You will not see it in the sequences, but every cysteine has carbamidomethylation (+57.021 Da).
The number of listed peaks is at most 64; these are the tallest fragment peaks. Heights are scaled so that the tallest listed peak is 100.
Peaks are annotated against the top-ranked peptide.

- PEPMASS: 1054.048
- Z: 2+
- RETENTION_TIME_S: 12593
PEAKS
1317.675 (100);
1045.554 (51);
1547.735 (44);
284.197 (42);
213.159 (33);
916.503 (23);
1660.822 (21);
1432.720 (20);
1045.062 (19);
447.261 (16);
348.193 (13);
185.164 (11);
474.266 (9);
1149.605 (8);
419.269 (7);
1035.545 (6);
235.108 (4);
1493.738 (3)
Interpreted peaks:
ion	m/z
a2	185.164
b2	213.159
internal AY	235.108
b3	284.197
internal LAY	348.193
a4	419.269
b4	447.261
y4	474.266
y9	1035.545
y10	1149.605
y12	1317.675
y13	1432.720
y14	1547.735
y15	1660.822
Best candidate: VLAYLDDPANSDLFVEVAR
ID confidence: 0.90
Modifications: none; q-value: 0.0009; Residues the ladder does not order: V1-L2, P8-A9, S11-V15, E16-R19

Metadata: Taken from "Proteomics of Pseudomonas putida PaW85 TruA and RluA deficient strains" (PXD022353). The origin of the sample is Pseudomonas putida KT2440. Sample details: strain: PaW85 (KT2440 isogenic); material: whole cells; genotype: wild type; medium: M9 glucose + casamino acids; time: mid-log phase. Enzyme: trypsin. The mass spectrometer was LTQ Orbitrap XL.